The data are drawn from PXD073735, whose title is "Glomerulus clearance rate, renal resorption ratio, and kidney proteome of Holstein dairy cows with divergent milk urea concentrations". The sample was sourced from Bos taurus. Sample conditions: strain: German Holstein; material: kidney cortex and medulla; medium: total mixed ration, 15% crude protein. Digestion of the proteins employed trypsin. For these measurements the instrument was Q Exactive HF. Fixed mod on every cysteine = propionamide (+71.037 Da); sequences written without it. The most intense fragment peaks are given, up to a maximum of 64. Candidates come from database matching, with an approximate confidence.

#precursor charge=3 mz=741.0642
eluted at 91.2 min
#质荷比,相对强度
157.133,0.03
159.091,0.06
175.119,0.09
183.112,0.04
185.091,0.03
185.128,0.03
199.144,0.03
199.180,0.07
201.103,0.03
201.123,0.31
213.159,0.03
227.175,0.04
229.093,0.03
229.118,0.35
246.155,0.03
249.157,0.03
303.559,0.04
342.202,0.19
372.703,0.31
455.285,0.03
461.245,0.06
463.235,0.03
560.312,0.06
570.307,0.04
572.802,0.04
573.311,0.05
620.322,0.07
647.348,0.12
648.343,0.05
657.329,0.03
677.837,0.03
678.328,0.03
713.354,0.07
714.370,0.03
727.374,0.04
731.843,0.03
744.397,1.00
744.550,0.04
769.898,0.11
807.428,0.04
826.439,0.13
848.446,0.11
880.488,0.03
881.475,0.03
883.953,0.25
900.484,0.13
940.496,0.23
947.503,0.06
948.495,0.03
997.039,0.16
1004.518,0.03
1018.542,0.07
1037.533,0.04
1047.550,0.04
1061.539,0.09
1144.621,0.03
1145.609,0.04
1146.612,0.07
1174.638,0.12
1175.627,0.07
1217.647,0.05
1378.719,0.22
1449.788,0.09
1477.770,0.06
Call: DLLLDLIADGLFGVPSVNTAR with a sodium ion in place of a proton (+21.982 Da) (unlocalised), strong
From protein: Carboxylic ester hydrolase (BREH1, F6RL89)
Organism: Bos taurus
Measured neutral mass: 2220.171 Da
Interpreted peaks: y1+ at 175.119, y2+ at 246.155, y4+ at 461.245, y5+ at 560.312, y6+ at 647.348, y7+ at 744.397, y7++ at 372.703, y9+ at 900.484, y10+ at 1047.550, y12+ at 1217.647, y13++ at 677.837, y14++ at 713.354, y15++ at 769.898, y16++ at 826.439, y17++ at 883.953, y18++ at 940.496, y19++ at 997.039, b2+ at 229.118, b3+ at 342.202, b4+ at 455.285, b5+ at 570.307, b9+ at 1004.518, b10+ at 1061.539, b11+ at 1174.638, b13+ at 1378.719, b14+ at 1477.770, y7-NH3+ at 727.374, a2+ at 201.123, a14+ at 1449.788, int. IA-CO at 157.133, int. PS at 185.091, int. IA at 185.128, int. LL-CO at 199.180, int. LL at 227.175